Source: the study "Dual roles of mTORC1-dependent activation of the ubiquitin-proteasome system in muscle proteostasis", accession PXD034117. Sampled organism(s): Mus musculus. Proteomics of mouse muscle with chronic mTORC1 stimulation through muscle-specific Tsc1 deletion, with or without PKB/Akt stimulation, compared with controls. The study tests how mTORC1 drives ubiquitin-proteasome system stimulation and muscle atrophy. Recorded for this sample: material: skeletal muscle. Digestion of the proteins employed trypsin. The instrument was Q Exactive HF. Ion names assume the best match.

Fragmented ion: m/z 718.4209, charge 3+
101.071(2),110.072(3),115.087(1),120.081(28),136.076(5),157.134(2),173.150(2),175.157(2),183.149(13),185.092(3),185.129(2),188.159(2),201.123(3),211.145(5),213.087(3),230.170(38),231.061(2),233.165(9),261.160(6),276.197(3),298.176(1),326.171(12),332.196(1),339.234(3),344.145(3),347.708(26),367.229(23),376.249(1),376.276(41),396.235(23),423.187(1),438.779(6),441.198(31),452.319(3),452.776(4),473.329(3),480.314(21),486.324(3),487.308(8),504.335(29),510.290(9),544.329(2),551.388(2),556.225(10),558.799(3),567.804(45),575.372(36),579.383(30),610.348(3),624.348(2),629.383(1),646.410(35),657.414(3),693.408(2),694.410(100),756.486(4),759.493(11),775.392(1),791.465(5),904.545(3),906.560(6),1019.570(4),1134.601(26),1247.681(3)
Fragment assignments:
376.276: y1 +K[TMT6plex]
504.335: y2 +Q
575.372: y3 +A
646.410: y4 +A
759.493: y5 +L
906.560: y6 +F
367.229: b1 +[TMT6plex]-H
480.314: b2 +L
579.383: b3 +V
694.410: b4 +D
347.708: b4^2+
791.465: b5 +P
396.235: b5^2+
904.545: b6 +I
452.776: b6^2+
1019.570: b7 +D
510.290: b7^2+
1134.601: b8 +D
567.804: b8^2+
1247.681: b9 +I
624.348: b9^2+
486.324: y2-H2O
487.308: y2-NH3
629.383: y4-NH3
558.799: b8-H2O^2+
339.234: a1
452.319: a2
551.388: a3
157.134: int(LA-CO)
183.149: int(PI-CO)
185.092: int(DP-CO)
185.129: int(LA)
211.145: int(PI)
213.087: int(DP)
231.061: int(DD)
233.165: int(IF-CO)
261.160: int(IF)
326.171: int(DPI)
332.196: int(FLA)
344.145: int(IDD)
441.198: int(DPID)
101.071: immonium Q
110.072: immonium H
120.081: immonium F
230.170: tag ion
Candidate: [TMT6plex]-HLVDPIDDIFLAAQK[TMT6plex] - 99%
Elemental formula: C94[13C]8H163N21[15N]2O27
Calculated monoisotopic mass: 2152.2298 Da
Backbone bonds with an ion: 14 of 14
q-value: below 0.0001
Source protein: D-glutamate cyclase, mitochondrial (Dglucy, Q8BH86)
Residues whose order the peaks leave open: none